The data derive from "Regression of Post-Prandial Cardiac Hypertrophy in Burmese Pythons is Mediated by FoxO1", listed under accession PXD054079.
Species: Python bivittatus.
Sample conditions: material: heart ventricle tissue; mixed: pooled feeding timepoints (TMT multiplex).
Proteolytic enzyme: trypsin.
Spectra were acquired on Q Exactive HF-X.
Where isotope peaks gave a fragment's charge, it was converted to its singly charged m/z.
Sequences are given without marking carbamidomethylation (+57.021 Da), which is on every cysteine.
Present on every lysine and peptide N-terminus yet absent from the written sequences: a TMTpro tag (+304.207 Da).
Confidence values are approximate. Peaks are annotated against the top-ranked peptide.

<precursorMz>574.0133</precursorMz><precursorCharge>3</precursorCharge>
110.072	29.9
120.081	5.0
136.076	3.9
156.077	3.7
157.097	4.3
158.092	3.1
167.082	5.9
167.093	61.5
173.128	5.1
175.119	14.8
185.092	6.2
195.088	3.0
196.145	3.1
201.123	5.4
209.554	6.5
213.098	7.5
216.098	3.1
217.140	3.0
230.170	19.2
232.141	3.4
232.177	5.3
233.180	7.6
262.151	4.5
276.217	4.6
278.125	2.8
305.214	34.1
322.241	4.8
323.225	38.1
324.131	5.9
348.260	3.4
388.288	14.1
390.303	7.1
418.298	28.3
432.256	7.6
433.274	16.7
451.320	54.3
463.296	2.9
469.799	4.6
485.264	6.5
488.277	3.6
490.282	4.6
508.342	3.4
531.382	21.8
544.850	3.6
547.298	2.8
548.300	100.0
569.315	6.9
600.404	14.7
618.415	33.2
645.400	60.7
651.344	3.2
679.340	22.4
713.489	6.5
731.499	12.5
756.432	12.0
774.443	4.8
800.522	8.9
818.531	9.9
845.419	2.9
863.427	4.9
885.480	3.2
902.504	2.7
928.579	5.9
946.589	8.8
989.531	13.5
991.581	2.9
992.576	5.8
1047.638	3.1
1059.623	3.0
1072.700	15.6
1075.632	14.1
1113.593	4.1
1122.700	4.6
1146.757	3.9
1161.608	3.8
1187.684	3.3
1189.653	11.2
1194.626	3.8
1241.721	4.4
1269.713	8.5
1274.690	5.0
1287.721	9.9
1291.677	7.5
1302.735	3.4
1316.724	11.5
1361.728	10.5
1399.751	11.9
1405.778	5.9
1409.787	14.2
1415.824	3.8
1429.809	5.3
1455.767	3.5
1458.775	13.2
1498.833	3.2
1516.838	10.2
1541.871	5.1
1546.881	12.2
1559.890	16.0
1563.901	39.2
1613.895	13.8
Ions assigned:
451.320	y1+ +K
989.531	y6+
1189.653	y8+ +VT
1302.735	y9+ +L
418.298	b1+ +I
531.382	b2+ +L
731.499	b4+ +VT
463.296	b6++ +HG
1269.713	b9+ +TNE
713.489	b4-H2O+
390.303	a1+
1241.721	a9+
110.072	H immonium
305.214	cleaved tag
Likeliest peptide: ILVTHGTNEK, very high, 98%
Modifications: only the fixed ones | Monoisotopic mass: 1719.0176 Da | Precursor mass error: +0.3 ppm | Bond coverage: 5 of 9 | Source protein: E3 ubiquitin-protein ligase NEDD4-like (LOC103067479, A0A9F2R4Y5) | Taxon: Python bivittatus | Order not shown by the fragments: V3-T4, H5-G6, T7-E9